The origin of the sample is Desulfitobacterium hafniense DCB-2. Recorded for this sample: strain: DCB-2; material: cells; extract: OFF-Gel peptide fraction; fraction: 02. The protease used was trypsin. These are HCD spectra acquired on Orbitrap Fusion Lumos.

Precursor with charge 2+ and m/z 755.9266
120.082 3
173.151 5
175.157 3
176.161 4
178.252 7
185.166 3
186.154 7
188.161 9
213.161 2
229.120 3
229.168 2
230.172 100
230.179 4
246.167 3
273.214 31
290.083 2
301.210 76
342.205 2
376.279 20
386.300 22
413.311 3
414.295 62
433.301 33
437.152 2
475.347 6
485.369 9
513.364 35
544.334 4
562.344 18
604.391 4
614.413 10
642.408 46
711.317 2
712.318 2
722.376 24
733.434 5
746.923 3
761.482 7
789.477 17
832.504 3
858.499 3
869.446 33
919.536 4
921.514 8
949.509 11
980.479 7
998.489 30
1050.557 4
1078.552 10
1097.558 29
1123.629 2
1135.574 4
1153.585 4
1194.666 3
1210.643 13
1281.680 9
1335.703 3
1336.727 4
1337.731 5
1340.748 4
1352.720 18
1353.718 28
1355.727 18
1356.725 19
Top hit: [TMT6plex]-AIVEFC[Carbamidomethyl]EGK[TMT6plex]
Estimated probability: 0.99
Modifications: a TMT 6/10/11-plex tag on the N-terminus, carbamidomethylation on C6 and a TMT 6/10/11-plex tag on K9; Calculated mass: 1509.8267 Da; Precursor error: +7.9 ppm; Explained intensity: 78%; Organism: Desulfitobacterium hafniense; Order taken from the database: none
Assignments: 230.172 intact tag | 301.210 b1 | 414.295 b2 | 642.408 b4 | 513.364 b3 | 433.301 y2 | 869.446 y5 | 273.214 a1 | 998.489 y6 | 1097.558 y7 | 722.376 y4 | 386.300 a2 | 376.279 y1 | 562.344 y3 | 789.477 b5 | 1210.643 y8 | 949.509 b6 | 1078.552 b7 | 614.413 a4 | 485.369 a3 | 921.514 a6 | 980.479 y6-H2O | 761.482 a5 | 1135.574 b8 | 1050.557 a7 | 544.334 y3-H2O | 746.923 p-H2O(2+) | 120.082 imm(F) | 229.120 internal-VE | 185.166 internal-IV-CO | 437.152 internal-EFC[Carbamidomethyl] | 290.083 internal-C[Carbamidomethyl]E | 213.161 internal-IV | 342.205 internal-IVE